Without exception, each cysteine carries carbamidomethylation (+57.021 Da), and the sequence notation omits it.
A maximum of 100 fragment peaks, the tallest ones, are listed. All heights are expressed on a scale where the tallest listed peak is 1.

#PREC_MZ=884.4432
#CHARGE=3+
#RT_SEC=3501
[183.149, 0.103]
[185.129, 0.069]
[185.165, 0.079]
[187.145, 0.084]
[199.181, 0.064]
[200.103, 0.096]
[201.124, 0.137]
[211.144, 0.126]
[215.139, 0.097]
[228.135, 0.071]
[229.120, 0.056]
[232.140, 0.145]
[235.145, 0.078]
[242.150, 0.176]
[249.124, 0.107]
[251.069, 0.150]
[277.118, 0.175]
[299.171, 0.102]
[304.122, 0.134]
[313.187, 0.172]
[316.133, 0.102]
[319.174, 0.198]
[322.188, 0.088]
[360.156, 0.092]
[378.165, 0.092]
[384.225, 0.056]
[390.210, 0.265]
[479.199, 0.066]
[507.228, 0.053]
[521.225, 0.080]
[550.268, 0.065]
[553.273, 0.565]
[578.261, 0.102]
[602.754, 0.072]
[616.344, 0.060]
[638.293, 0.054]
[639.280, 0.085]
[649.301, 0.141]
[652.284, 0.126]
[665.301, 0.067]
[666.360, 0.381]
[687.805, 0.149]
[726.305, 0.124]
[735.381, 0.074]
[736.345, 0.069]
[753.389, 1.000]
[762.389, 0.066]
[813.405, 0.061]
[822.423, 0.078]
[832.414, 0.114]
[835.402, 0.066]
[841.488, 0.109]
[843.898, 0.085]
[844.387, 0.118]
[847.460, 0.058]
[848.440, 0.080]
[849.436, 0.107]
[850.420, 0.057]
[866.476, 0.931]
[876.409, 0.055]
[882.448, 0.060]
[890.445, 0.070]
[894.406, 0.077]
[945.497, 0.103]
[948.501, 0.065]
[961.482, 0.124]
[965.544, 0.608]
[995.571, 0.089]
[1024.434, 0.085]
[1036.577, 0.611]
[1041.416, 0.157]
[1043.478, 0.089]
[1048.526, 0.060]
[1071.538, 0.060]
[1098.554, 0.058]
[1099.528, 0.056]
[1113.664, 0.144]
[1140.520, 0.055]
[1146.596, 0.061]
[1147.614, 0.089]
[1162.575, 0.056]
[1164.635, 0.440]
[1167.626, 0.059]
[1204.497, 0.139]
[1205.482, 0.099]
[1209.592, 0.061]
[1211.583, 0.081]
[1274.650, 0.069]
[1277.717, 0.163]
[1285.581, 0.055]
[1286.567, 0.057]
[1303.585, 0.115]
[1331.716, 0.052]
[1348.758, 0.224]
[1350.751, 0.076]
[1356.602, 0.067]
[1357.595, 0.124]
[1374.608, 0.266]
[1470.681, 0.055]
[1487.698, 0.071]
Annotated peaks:
- 232.140: y(2) +GR
- 319.174: y(3) +S
- 390.210: y(4) +A
- 553.273: y(5) +Y
- 666.360: y(6) +L
- 753.389: y(7) +S
- 866.476: y(8) +L
- 965.544: y(9) +V
- 1036.577: y(10) +A
- 1164.635: y(11) +Q
- 1277.717: y(12) +I
- 1348.758: y(13) +A
- 277.118: b(2) +FE
- 378.165: b(3) +T
- 639.280: b(5) +FN
- 726.305: b(6) +S
- 894.406: b(8) +PA
- 1041.416: b(9) +M[Oxidation]
- 1204.497: b(10) +Y
- 1303.585: b(11) +V
- 1374.608: b(12) +A
- 1487.698: b(13) +I
- 735.381: y(7)-H2O
- 849.436: y(8)-NH3
- 948.501: y(9)-NH3
- 1147.614: y(11)-NH3
- 1331.716: y(13)-NH3
- 360.156: b(3)-H2O
- 507.228: b(4)-H2O
- 1356.602: b(12)-H2O
- 1357.595: b(12)-NH3
- 1470.681: b(13)-NH3
- 249.124: a(2)
- 185.129: internal AI
- 200.103: internal QA
- 201.124: internal LS
- 242.150: internal IQ
- 299.171: internal QAV
- 313.187: internal AIQ
- 316.133: internal PAM[Oxidation]
- 384.225: internal AIQA
- 479.199: internal PAM[Oxidation]Y
- 578.261: internal PAM[Oxidation]YV
- 649.301: internal PAM[Oxidation]YVA
Sequences that fit: {"FETFNSPAM[Oxidation]YVAIQAVLSLYASGR": "near certain"}
Chemical formula: C121H183N29O36S
Backbone bonds with an ion: 19 of 23
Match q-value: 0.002
Measured neutral mass: 2650.308 Da
Specificity: one end was not made by the enzyme
Stretches of unproven order: F1-E2, F4-N5, P7-A8, G23-R24

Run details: Material from Pocillopora acuta was analysed. Sample conditions: material: whole larvae (pool of 10); time: planula larva. Proteins were proteolysed with trypsin. Measured on Q Exactive HF (HCD).